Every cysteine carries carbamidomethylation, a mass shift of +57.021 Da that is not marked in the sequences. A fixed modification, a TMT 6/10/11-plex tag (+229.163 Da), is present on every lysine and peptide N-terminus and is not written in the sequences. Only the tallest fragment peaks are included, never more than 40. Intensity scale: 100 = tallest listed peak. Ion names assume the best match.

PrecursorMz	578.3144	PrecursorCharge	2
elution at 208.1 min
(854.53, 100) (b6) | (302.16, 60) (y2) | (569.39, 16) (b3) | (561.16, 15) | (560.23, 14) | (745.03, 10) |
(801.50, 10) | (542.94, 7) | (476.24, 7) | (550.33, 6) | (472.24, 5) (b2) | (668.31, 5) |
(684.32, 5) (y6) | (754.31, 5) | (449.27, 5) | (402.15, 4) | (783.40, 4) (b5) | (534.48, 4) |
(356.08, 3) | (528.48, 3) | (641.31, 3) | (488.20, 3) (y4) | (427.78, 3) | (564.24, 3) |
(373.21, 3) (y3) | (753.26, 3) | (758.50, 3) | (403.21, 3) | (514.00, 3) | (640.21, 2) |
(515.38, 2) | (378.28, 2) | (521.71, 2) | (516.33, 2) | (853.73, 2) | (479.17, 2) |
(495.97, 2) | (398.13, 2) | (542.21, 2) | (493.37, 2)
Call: EIPVDAPW (firm)
Calculated monoisotopic mass: 1154.6175 Da; Precursor error: -2.8 ppm; Matched intensity: 58%; Cleavages seen: 5 of 7; Protein match: Amine oxidase [flavin-containing] A (Maoa, P21396); Location: 137-144; Organism: Rattus norvegicus; Measured neutral mass: 1154.614 Da; Order not shown by the fragments: E1-I2, P7-W8

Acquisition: Sample from Rattus norvegicus. Sample conditions: strain: Han Wistar (RjHan:WI); time: 12 weeks on diet; diet: CDAA and CSAA animals mixed in one TMT plex. Digestion protease: trypsin. MS instrument: Orbitrap Fusion Lumos | fragmentation: CID. Low-resolution MS/MS; allow 0.5 m/z on fragment masses.